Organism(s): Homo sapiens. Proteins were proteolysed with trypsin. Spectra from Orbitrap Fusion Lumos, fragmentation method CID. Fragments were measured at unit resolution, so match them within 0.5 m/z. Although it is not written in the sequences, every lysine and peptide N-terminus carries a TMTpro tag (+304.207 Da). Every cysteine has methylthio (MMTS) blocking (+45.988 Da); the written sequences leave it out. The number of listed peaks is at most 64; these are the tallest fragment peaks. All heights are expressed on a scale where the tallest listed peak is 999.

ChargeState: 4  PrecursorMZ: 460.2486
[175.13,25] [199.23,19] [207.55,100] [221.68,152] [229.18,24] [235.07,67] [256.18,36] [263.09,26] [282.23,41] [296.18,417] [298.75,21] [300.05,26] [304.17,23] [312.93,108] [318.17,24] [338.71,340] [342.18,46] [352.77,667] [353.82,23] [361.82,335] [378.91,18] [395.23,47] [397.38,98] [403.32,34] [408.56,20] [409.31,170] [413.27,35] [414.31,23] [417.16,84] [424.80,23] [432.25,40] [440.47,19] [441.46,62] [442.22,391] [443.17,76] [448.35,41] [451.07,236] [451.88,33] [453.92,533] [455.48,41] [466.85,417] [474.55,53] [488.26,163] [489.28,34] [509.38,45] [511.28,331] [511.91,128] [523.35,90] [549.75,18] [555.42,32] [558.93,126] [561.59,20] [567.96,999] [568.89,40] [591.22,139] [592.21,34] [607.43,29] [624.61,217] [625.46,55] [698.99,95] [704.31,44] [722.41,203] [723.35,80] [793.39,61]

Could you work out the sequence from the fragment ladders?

The neutral mass of the precursor (m/z 460.2486, 4+) is 1836.965 Da.

Here is the y series, read from the C-terminus and starting from water plus a proton (19.018):
y1 175.13: +156.11 = R
y2 304.17: +129.04 = E
y3 417.16: +112.99 = L/I
y4 488.26: +71.10 = A
y6 722.41: +234.15 = perhaps A + Y, or F + S, or H + P, or M(+15.99) + S (order unknown)
y7 793.39: +70.98 = A
The whole peptide (MH+) lies 1044.58 above the last y ion, matching a gap (residues unknown)

Starting from a proton (1.007), the b series reads from the N-terminus:
b1 442.22: +441.21 = H with the terminal +304.21
b2 591.22: +149.00 = C(+45.99)
b3 704.31: +113.09 = L/I

From b 704.31, y 793.39 and the neutral mass: 341.28 = a gap (residues unknown)

Combined: HCL[341.28]A[234.15]ALER. These steps give only the mass of each gap. Mass does not tell L from I, so L stands for either.

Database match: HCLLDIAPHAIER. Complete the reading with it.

- LDI: calculated 341.195, observed 341.28
- PH: calculated 234.112, observed 234.15
Whole peptide: calculated 1836.966 Da, measured 1836.965.

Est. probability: 0.99
Identified fragments: y1 at 175.13, y2 at 304.17, y3 at 417.16, y4 at 488.26, y6 at 722.41, y6^2 at 361.82, y7 at 793.39, y7^2 at 397.38, y8^2 at 453.92, y9^2 at 511.28, y10^2 at 567.96, y11^2 at 624.61, y12^2 at 698.99, b1 at 442.22, b1^2 at 221.68, b2 at 591.22, b2^2 at 296.18, b3 at 704.31, b3^2 at 352.77, b4^2 at 409.31, b5^2 at 466.85, b6^2 at 523.35, b9^3 at 451.07, b7^2 or y10-H2O^2 at 558.93, b1+i at 443.17, y4+i at 489.28, b2+i at 592.21, y6+i at 723.35